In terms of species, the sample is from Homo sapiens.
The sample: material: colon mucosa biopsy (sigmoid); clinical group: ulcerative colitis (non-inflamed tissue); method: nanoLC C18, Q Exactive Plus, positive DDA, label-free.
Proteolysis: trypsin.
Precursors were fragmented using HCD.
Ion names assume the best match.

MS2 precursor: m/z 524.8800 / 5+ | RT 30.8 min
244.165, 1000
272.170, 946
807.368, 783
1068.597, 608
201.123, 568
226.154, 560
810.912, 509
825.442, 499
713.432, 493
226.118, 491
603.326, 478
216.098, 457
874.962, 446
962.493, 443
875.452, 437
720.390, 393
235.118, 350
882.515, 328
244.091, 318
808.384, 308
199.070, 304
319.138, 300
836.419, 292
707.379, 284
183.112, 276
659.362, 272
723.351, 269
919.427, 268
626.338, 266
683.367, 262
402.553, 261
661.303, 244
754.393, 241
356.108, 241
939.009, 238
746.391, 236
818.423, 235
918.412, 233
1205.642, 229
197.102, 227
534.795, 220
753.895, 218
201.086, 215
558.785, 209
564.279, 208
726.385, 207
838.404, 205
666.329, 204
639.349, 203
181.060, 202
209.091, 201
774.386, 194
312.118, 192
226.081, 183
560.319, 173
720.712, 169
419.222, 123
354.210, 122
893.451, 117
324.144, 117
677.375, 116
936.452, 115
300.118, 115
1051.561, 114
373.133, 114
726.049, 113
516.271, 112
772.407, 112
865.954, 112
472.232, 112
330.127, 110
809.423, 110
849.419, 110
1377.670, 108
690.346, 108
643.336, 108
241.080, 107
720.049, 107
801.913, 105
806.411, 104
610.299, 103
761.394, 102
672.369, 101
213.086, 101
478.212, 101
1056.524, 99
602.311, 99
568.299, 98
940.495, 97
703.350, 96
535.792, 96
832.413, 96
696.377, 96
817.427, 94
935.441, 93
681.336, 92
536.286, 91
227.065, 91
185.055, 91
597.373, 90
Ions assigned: 244.165: y2 | 597.373: y5 | 882.515: y7 | 1068.597: y8 | 534.795: y8²⁺ | 1205.642: y9 | 603.326: y9²⁺ | 402.553: y9³⁺ | 696.377: y11²⁺ | 810.912: y13²⁺ | 874.962: y14²⁺ | 939.009: y15²⁺ | 626.338: y15³⁺ | 659.362: y16³⁺ | 726.049: y18³⁺ | 201.123: b2 | 226.154: y2-H2O | 1051.561: y8-NH3 | 801.913: y13-H2O²⁺ | 865.954: y14-H2O²⁺ | 183.112: b2-H2O | 312.118: int EEA-H2O | 330.127: int EEA | 354.210: int PQK | 373.133: int NEE | 726.385: y18³⁺ 13C
Possible identities:
1) SLNEEAVKKDNSVHWERPQKPK as its M+1 isotope - 0.90
Mods: none; Calculated mass: 2618.3565 Da; Matched intensity: 33%; Backbone bonds with an ion: 12 of 21; From protein: Alpha-2-macroglobulin (A2M, P01023); Taxon: Homo sapiens; Measured neutral mass: 2619.364 Da (M+1 peak); Order not shown by the fragments: S1-L2, N3-E4, E5-A6, D10-N11, S12-V13, E16-R17, P18-K20, P21-K22